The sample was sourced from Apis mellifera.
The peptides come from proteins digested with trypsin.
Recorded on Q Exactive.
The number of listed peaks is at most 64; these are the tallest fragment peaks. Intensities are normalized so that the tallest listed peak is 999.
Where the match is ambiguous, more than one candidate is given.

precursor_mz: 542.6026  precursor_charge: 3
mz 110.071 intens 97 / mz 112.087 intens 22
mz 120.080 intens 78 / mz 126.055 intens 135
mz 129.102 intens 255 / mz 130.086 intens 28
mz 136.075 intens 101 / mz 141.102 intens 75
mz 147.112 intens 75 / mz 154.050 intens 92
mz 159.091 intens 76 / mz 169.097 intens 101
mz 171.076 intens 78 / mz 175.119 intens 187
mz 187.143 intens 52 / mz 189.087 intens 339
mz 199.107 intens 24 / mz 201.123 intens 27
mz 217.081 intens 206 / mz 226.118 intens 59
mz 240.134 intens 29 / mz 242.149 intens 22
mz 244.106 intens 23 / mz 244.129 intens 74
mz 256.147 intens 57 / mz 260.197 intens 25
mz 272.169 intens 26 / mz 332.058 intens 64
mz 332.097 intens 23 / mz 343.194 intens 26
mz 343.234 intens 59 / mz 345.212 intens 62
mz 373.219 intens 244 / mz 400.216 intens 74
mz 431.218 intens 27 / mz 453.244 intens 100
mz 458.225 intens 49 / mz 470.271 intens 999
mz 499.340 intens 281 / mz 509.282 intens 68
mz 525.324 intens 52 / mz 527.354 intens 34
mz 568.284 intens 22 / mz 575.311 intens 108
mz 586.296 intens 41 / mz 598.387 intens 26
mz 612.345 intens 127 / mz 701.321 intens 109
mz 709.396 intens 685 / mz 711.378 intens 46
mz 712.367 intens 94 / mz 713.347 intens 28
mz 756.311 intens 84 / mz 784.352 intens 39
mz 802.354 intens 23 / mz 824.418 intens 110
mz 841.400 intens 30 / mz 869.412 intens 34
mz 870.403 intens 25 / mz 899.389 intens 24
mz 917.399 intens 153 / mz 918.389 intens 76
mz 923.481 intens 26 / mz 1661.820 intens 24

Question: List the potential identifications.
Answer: SEGWDKVDPAAPPTR
P(correct): 99%

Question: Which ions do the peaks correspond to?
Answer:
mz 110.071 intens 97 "none" / mz 112.087 intens 22 "imm(R-NH3)"
mz 120.080 intens 78 "none" / mz 126.055 intens 135 "none"
mz 129.102 intens 255 "none" / mz 130.086 intens 28 "none"
mz 136.075 intens 101 "none" / mz 141.102 intens 75 "int PA-CO"
mz 147.112 intens 75 "none" / mz 154.050 intens 92 "none"
mz 159.091 intens 76 "imm(W)" / mz 169.097 intens 101 "int PA"
mz 171.076 intens 78 "none" / mz 175.119 intens 187 "y1"
mz 187.143 intens 52 "none" / mz 189.087 intens 339 "a2"
mz 199.107 intens 24 "int PT" / mz 201.123 intens 27 "none"
mz 217.081 intens 206 "b2" / mz 226.118 intens 59 "none"
mz 240.134 intens 29 "int PAA" / mz 242.149 intens 22 "none"
mz 244.106 intens 23 "int GW" / mz 244.129 intens 74 "int DK"
mz 256.147 intens 57 "none" / mz 260.197 intens 25 "none"
mz 272.169 intens 26 "none" / mz 332.058 intens 64 "none"
mz 332.097 intens 23 "none" / mz 343.194 intens 26 "int DKV"
mz 343.234 intens 59 "none" / mz 345.212 intens 62 "none"
mz 373.219 intens 244 "y3" / mz 400.216 intens 74 "none"
mz 431.218 intens 27 "none" / mz 453.244 intens 100 "y4-NH3"
mz 458.225 intens 49 "int DKVD" / mz 470.271 intens 999 "y4"
mz 499.340 intens 281 "none" / mz 509.282 intens 68 "none"
mz 525.324 intens 52 "none" / mz 527.354 intens 34 "none"
mz 568.284 intens 22 "none" / mz 575.311 intens 108 "none"
mz 586.296 intens 41 "none" / mz 598.387 intens 26 "none"
mz 612.345 intens 127 "y6" / mz 701.321 intens 109 "none"
mz 709.396 intens 685 "y7" / mz 711.378 intens 46 "none"
mz 712.367 intens 94 "none" / mz 713.347 intens 28 "none"
mz 756.311 intens 84 "none" / mz 784.352 intens 39 "none"
mz 802.354 intens 23 "none" / mz 824.418 intens 110 "y8"
mz 841.400 intens 30 "none" / mz 869.412 intens 34 "none"
mz 870.403 intens 25 "none" / mz 899.389 intens 24 "b8-H2O"
mz 917.399 intens 153 "b8" / mz 918.389 intens 76 "none"
mz 923.481 intens 26 "none" / mz 1661.820 intens 24 "none"

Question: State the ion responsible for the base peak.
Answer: Ion: y4. m/z: 470.271. Corresponds to the last 4 residues (PPTR), charge 1+.

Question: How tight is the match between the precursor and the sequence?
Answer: By calculation the m/z is 542.6021, which means an error of +0.9 ppm.

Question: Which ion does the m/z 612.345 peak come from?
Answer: The m/z 612.345 peak is y6, meaning the last 6 residues (AAPPTR), charge 1+.